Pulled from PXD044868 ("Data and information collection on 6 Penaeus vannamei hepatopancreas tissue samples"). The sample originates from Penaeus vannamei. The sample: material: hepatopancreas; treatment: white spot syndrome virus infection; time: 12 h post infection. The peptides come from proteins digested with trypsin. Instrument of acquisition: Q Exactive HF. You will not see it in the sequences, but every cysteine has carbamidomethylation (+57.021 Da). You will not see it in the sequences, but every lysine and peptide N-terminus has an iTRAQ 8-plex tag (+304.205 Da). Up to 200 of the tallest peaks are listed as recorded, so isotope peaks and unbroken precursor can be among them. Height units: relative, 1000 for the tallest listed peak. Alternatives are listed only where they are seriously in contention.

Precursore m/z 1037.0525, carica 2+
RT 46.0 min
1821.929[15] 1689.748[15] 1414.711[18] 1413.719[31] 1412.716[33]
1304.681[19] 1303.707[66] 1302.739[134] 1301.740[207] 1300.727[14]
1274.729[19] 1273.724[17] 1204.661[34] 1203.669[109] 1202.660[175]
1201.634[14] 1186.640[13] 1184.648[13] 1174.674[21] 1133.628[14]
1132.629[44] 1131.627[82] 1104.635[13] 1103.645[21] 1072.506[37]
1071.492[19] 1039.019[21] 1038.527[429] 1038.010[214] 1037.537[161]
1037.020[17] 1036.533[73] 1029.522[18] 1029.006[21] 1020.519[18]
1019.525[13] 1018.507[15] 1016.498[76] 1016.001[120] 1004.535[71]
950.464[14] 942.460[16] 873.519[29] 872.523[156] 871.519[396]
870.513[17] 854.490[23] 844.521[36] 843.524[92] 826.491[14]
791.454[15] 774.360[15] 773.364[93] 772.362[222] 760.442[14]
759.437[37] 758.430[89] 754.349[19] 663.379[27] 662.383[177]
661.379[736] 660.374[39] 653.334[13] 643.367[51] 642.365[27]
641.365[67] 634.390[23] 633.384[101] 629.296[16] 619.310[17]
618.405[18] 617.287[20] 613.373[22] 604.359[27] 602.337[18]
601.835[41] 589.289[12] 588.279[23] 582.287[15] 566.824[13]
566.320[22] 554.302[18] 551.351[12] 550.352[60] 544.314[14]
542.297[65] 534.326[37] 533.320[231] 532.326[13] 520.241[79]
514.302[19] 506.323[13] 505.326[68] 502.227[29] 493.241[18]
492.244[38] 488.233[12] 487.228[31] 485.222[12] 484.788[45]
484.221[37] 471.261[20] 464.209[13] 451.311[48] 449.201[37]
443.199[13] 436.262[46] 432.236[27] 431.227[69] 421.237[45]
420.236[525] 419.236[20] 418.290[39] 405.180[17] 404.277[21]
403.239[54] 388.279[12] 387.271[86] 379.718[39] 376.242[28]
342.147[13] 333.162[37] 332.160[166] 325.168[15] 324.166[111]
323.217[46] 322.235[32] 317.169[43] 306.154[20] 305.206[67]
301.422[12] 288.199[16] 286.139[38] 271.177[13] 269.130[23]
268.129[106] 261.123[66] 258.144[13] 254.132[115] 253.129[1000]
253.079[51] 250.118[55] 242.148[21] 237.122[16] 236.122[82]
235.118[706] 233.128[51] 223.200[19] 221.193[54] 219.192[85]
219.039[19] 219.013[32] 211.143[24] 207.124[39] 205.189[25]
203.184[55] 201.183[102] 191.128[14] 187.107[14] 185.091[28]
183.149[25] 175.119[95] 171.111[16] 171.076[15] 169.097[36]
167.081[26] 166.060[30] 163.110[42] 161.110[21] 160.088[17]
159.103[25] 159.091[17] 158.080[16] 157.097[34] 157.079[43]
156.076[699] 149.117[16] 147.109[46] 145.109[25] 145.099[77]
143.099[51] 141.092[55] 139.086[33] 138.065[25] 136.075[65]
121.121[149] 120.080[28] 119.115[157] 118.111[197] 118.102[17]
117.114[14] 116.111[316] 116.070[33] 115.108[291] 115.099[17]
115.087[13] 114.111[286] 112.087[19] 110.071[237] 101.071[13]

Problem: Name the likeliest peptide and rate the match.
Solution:
1. DLQPLPYAVPSTYAPH 0.99

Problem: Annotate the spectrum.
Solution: 101.07 is Q immonium, 110.07 is H immonium, 114.11 is reporter ion, 115.11 is reporter ion, 116.11 is reporter ion, 117.11 is reporter ion, 118.10 is reporter ion, 118.11 is reporter ion, 119.12 is reporter ion, 121.12 is reporter ion, 136.08 is Y immonium, 138.07 is y1-H2O, 156.08 is y1, 157.08 is y1 isotope, 157.10 is internal PS-CO, 167.08 is internal PS-H2O, 169.10 is internal AP, 171.11 is internal AV, 183.15 is internal PL-CO, 185.09 is internal PS, 211.14 is internal PL, 233.13 is internal PY-CO, 235.12 is y2-H2O, 236.12 is y2-H2O isotope, 237.12 is y2-H2O 2nd isotope, 242.15 is internal LQ, 253.13 is y2, 254.13 is y2 isotope, 261.12 is internal PY, 268.13 is internal PST-H2O, 269.13 is internal PST-H2O isotope, 286.14 is internal PST, 306.15 is y3-H2O, 324.17 is y3, 325.17 is y3 isotope, 332.16 is internal PYA, 333.16 is internal PYA isotope, 420.24 is b1, 421.24 is b1 isotope, 431.23 is internal PYAV, 449.20 is internal PSTY, 471.26 is internal PLPY, 487.23 is y4, 488.23 is y4 isotope, 505.33 is a2, 520.24 is internal PSTYA, 533.32 is b2, 534.33 is b2 isotope, 542.30 is internal PLPYA, 588.28 is y5, 617.29 is internal PSTYAP, 633.38 is a3, 634.39 is a3 isotope, 641.37 is internal PLPYAV, 642.37 is internal PLPYAV isotope, 643.37 is b3-H2O, 661.38 is b3, 662.38 is b3 isotope, 754.35 is y7-H2O, 758.43 is b4, 759.44 is b4 isotope, 760.44 is b4 2nd isotope, 772.36 is y7, 773.36 is y7 isotope, 843.52 is a5, 844.52 is a5 isotope, 854.49 is b5-NH3, 871.52 is b5, 872.52 is b5 isotope, 873.52 is b5 2nd isotope, 942.46 is y9, 1131.63 is b7, 1132.63 is b7 isotope, 1133.63 is b7 2nd isotope, 1174.67 is a8, 1184.65 is b8-H2O, 1202.66 is b8, 1203.67 is b8 isotope, 1301.74 is b9, 1302.74 is b9 isotope, 1412.72 is y13, 1413.72 is y13 isotope, 1414.71 is y13 2nd isotope

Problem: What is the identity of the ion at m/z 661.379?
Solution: The ion b3 accounts for m/z 661.379: the first 3 residues (DLQ), charge 1+.

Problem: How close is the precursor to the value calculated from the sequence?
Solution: Theory gives m/z 1037.0515; the error is then +0.9 ppm.

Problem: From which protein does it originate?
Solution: SID-1-like protein (E0A230), residues 471 to 486 (shared; other genes: 1).

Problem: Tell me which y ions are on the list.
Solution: y1, y2, y3, y4, y5, y7, y9 and y13.